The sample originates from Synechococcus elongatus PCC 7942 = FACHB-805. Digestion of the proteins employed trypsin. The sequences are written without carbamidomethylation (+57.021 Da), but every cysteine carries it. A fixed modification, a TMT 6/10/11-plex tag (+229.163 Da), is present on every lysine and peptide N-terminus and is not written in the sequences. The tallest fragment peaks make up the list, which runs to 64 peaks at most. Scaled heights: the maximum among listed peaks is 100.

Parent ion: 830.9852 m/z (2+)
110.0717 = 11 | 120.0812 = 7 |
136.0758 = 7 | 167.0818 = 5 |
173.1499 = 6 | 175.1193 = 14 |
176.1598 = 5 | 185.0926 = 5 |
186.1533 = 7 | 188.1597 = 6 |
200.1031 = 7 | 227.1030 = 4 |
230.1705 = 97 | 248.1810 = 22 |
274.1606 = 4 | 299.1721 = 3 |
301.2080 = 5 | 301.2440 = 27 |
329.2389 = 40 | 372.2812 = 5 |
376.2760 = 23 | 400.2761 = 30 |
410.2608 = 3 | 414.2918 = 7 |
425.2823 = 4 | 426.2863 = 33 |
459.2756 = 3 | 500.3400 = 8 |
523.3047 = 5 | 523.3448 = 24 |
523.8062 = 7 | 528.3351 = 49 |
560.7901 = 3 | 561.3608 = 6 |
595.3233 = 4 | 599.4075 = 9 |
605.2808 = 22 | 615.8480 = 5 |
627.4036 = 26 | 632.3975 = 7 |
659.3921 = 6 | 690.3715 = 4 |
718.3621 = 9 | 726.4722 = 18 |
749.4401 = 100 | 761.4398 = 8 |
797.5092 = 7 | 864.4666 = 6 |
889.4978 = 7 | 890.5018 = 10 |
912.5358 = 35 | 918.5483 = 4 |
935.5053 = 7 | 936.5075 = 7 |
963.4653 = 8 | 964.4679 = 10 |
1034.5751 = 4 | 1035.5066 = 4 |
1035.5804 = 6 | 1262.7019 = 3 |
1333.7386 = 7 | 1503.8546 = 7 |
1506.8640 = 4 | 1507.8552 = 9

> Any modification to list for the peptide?
None.

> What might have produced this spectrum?
VAQVVADPEFK (99%)

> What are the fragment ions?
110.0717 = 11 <?> | 120.0812 = 7 <imm(F)> |
136.0758 = 7 <?> | 167.0818 = 5 <?> |
173.1499 = 6 <?> | 175.1193 = 14 <?> |
176.1598 = 5 <?> | 185.0926 = 5 <?> |
186.1533 = 7 <?> | 188.1597 = 6 <?> |
200.1031 = 7 <int AQ> | 227.1030 = 4 <int PE> |
230.1705 = 97 <whole tag> | 248.1810 = 22 <?> |
274.1606 = 4 <?> | 299.1721 = 3 <int AQV> |
301.2080 = 5 <?> | 301.2440 = 27 <a1> |
329.2389 = 40 <b1> | 372.2812 = 5 <a2> |
376.2760 = 23 <y1> | 400.2761 = 30 <b2> |
410.2608 = 3 <?> | 414.2918 = 7 <?> |
425.2823 = 4 <?> | 426.2863 = 33 <?> |
459.2756 = 3 <?> | 500.3400 = 8 <a3> |
523.3047 = 5 <?> | 523.3448 = 24 <y2> |
523.8062 = 7 <?> | 528.3351 = 49 <b3> |
560.7901 = 3 <?> | 561.3608 = 6 <?> |
595.3233 = 4 <?> | 599.4075 = 9 <a4> |
605.2808 = 22 <?> | 615.8480 = 5 <?> |
627.4036 = 26 <b4> | 632.3975 = 7 <?> |
659.3921 = 6 <?> | 690.3715 = 4 <?> |
718.3621 = 9 <?> | 726.4722 = 18 <b5> |
749.4401 = 100 <y4> | 761.4398 = 8 <?> |
797.5092 = 7 <b6> | 864.4666 = 6 <y5> |
889.4978 = 7 <?> | 890.5018 = 10 <?> |
912.5358 = 35 <b7> | 918.5483 = 4 <?> |
935.5053 = 7 <y6> | 936.5075 = 7 <y6 iso1> |
963.4653 = 8 <?> | 964.4679 = 10 <?> |
1034.5751 = 4 <y7> | 1035.5066 = 4 <?> |
1035.5804 = 6 <?> | 1262.7019 = 3 <?> |
1333.7386 = 7 <?> | 1503.8546 = 7 <?> |
1506.8640 = 4 <?> | 1507.8552 = 9 <?>